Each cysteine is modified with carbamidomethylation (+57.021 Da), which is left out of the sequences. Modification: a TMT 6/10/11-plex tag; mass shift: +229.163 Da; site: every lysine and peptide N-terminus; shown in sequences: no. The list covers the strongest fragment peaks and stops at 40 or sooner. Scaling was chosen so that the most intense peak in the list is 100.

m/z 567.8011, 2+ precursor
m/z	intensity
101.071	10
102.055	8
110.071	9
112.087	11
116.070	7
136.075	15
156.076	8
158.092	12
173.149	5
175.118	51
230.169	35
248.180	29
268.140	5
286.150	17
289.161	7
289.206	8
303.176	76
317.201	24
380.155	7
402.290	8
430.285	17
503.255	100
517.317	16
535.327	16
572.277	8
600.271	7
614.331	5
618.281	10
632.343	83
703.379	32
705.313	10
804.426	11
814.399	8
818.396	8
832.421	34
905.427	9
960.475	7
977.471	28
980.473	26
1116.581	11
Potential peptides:
1. SISDAEQR: firm, 99%
PTMs: only the fixed ones | Formula: C43[13C]4H80N13[15N]O18 | Matched intensity: 75% | Bonds covered: 7 of 7 | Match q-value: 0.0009 | Protein: Keratin, type II cytoskeletal 1 (KRT1, P04264) | Protein positions: 425-432
Interpreted peaks:
101.071 immonium Q
102.055 immonium E
112.087 immonium R-NH3
158.092 y1-NH3
175.118 y1
230.169 intact tag
286.150 y2-NH3
289.206 a1
303.176 y2
317.201 b1
402.290 a2
430.285 b2
503.255 y4
517.317 b3
600.271 y5-H2O
614.331 b4-H2O
618.281 y5
632.343 b4
703.379 b5
705.313 y6
804.426 a6
818.396 y7
832.421 b6
960.475 b7

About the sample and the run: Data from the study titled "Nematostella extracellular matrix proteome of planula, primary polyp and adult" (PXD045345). The sample comes from Nematostella vectensis. The sample: material: decellularized mesoglea (extracellular matrix). Proteolysis was carried out with trypsin. Mass spectrometer used: Q Exactive.